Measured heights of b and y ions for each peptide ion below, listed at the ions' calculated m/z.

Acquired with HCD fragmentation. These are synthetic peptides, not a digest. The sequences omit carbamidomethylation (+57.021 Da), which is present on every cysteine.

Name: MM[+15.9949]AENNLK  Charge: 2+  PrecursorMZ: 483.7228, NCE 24
147.113 = 0.07 = y1
260.197 = 0.02 = y2
279.083 = 0.24 = b2
350.120 = 0.06 = b3
374.240 = 0.02 = y3
418.203 = 0.25 = y7^2
479.163 = 0.02 = b4
488.283 = 0.06 = y4
593.206 = 0.01 = b5
617.325 = 0.14 = y5
688.362 = 1.00 = y6
707.249 = 0.03 = b6
820.333 = 0.02 = b7
835.398 = 0.26 = y7

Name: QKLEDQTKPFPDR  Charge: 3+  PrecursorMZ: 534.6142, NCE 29
175.119 = 0.15 = y1
257.161 = 0.01 = b2
316.164 = 0.16 = y5^2
370.245 = 0.02 = b3
371.690 = 0.01 = b6^2
380.211 = 0.04 = y6^2
387.199 = 0.15 = y3
430.735 = 0.01 = y7^2
486.261 = 0.08 = b8^2
494.764 = 0.05 = y8^2
534.267 = 0.12 = y4
552.278 = 0.12 = y9^2
614.314 = 0.03 = b5
616.799 = 0.15 = y10^2
631.320 = 1.00 = y5
673.341 = 0.39 = y11^2
737.388 = 0.03 = y12^2
742.373 = 0.01 = b6
759.415 = 0.05 = y6
843.421 = 0.02 = b7
860.462 = 0.03 = y7
1103.548 = 0.01 = y9

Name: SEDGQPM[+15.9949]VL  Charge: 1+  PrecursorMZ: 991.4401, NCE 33
217.082 = 0.08 = b2
231.170 = 0.03 = y2
332.109 = 0.08 = b3
378.206 = 0.11 = y3
389.130 = 0.03 = b4
475.258 = 1.00 = y4
517.189 = 0.04 = b5
614.242 = 0.03 = b6
761.277 = 0.04 = b7
860.345 = 0.03 = b8

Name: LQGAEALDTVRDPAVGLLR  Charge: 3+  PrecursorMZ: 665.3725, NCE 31
175.119 = 0.04 = y1
242.150 = 0.15 = b2
288.203 = 0.01 = y2
299.171 = 0.03 = b3
370.208 = 0.01 = b4
458.309 = 0.01 = y4
498.801 = 0.01 = y9^2
577.812 = 0.01 = b11^2
598.859 = 0.09 = y11^2
656.373 = 0.08 = y12^2
712.915 = 0.08 = y13^2
725.467 = 0.11 = y7
748.433 = 0.15 = y14^2
812.954 = 0.14 = y15^2
840.494 = 0.01 = y8
848.473 = 0.09 = y16^2
876.984 = 1.00 = y17^2
941.013 = 0.04 = y18^2